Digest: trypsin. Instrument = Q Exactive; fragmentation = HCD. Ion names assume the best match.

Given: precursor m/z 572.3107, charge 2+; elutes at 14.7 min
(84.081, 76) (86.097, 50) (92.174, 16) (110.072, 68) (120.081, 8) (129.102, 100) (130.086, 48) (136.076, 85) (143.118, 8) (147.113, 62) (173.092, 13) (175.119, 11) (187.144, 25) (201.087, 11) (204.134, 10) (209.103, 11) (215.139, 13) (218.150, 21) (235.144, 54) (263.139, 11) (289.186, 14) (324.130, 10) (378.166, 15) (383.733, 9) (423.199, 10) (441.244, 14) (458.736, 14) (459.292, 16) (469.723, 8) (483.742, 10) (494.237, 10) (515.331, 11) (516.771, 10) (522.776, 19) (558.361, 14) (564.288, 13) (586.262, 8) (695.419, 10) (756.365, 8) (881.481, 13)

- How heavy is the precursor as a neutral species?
  The expression (m/z − 1.00728) × 2 evaluates to 1142.607 Da.

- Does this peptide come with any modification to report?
  None to report.

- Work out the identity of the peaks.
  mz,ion
84.081,imm. K-NH3
110.072,imm. H
129.102,y1-H2O
130.086,y1-NH3
136.076,imm. Y
147.113,y1
209.103,internal-AH
218.150,y2
235.144,a2
263.139,b2
289.186,y3
324.130,internal-DAH
378.166,b3
383.733,y8++
423.199,internal-DAHV
441.244,y9++
459.292,y5
522.776,y10++
558.361,y6
586.262,b5
695.419,y7
756.365,b7
881.481,y9

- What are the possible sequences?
  VYDAHVAVAAK (secure)

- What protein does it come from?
  3-isopropylmalate dehydratase large subunit (leuC, B6ELJ8), residues 11 to 21.

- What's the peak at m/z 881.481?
  That's y9 at m/z 881.481, in other words the last 9 residues (DAHVAVAAK), charge 1+.